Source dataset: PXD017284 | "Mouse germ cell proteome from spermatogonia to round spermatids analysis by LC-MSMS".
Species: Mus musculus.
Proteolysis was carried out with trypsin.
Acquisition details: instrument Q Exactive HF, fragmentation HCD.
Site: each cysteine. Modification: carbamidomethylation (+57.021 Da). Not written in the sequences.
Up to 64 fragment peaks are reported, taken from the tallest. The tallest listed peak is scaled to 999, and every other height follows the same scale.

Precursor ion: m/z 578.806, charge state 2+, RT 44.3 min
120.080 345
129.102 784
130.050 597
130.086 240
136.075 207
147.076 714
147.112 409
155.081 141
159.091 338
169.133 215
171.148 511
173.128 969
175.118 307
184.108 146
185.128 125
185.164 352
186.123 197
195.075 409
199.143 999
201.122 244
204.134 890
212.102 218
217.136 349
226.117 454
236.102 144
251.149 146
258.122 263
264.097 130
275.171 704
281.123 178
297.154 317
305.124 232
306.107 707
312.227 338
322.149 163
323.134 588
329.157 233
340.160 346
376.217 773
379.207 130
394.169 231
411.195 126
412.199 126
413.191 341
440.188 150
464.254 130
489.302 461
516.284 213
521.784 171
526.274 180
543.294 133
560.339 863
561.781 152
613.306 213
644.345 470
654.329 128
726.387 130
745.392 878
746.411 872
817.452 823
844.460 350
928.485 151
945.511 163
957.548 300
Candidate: NPQAWALTAGK - high, 99%
Formula: C52H81N15O15; Monoisotopic mass: 1155.6037 Da; Share of listed intensity explained: 46%; Cleavages seen: 10 of 10; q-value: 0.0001; Protein match: Inactive serine/threonine-protein kinase TEX14 (Tex14, Q7M6U3)
Annotation: {"129.102": "y1-H2O", "130.086": "y1-NH3", "147.112": "y1", "159.091": "immonium W", "184.108": "a2", "186.123": "y2-H2O", "195.075": "b2-NH3", "204.134": "y2", "212.102": "b2", "275.171": "y3", "297.154": "internal PQA", "322.149": "b3-H2O", "323.134": "b3-NH3", "329.157": "internal AWA", "340.160": "b3", "376.217": "y4", "394.169": "b4-NH3", "411.195": "b4", "464.254": "y9-H2O(2+)", "489.302": "y5", "521.784": "y10(2+)", "560.339": "y6", "746.411": "y7", "817.452": "y8", "928.485": "y9-NH3", "945.511": "y9"}